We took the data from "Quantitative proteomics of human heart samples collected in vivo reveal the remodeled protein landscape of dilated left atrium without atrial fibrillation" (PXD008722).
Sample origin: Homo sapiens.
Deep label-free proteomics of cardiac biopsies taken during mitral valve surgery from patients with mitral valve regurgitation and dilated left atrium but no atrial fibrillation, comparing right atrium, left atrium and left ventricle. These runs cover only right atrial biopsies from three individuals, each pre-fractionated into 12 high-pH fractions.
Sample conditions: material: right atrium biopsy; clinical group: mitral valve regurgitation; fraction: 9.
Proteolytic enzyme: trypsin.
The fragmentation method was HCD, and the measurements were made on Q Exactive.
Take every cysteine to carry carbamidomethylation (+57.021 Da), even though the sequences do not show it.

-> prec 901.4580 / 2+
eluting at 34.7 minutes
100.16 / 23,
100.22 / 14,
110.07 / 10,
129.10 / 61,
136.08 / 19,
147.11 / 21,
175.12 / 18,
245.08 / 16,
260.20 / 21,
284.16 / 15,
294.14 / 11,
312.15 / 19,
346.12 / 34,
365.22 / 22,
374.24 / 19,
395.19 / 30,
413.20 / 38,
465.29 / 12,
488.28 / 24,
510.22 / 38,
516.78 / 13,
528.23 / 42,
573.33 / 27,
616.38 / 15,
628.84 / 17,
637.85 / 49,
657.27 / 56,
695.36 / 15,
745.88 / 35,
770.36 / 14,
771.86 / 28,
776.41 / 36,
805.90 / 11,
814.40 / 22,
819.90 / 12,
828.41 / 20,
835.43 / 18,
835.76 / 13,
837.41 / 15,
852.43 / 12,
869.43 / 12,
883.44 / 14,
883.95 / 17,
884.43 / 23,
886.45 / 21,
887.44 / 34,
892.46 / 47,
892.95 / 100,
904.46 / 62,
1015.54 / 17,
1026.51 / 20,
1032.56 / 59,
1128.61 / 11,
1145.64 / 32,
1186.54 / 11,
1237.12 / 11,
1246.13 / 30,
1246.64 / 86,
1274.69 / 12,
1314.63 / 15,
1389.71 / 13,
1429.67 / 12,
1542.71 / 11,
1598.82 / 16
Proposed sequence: (pyro)-QSITDELKQCKNNLK
Match confidence: very high, 99%
Modifications: cyclisation to pyroglutamate on the N-terminus; Molecular formula: C75H128N22O27S; Calculated monoisotopic mass: 1800.9040 Da; Precursor mass error: -1.4 ppm; Explained intensity: 72%; Bonds covered: 12 of 14; From protein: Sarcolemmal membrane-associated protein (SLMAP, Q14BN4); Position in protein: 776-790; Taxon: Homo sapiens; Precursor neutral mass: 1800.901 Da; Residues the ladder does not order: Q1-I3
Peak annotations:
  892.95 precursor-NH3++
  904.46 y7
  129.10 y1-H2O
  1032.56 y8
  657.27 b6
  637.85 y10++
  892.46 precursor-H2O++
  528.23 b5
  413.20 b4
  510.22 b5-H2O
  776.41 y6
  745.88 y12++
  346.12 TDE internal
  887.44 y7-NH3
  1145.64 y9
  395.19 b4-H2O
  771.86 b13++
  573.33 y9++
  488.28 y4
  147.11 y1
  260.20 y2
  1026.51 b9
  828.41 b14++
  374.24 y3
  312.15 b3
  628.84 y10-H2O++
  1015.54 y8-NH3
  245.08 DE internal
  1314.63 b11
  616.38 y5
  695.36 y11++
  284.16 a3
  770.36 b7
  1389.71 y11
  516.78 y8++
  819.90 b14-NH3++
  1274.69 y10
  1186.54 b10
  1128.61 y9-NH3
  294.14 b3-H2O
  1542.71 b13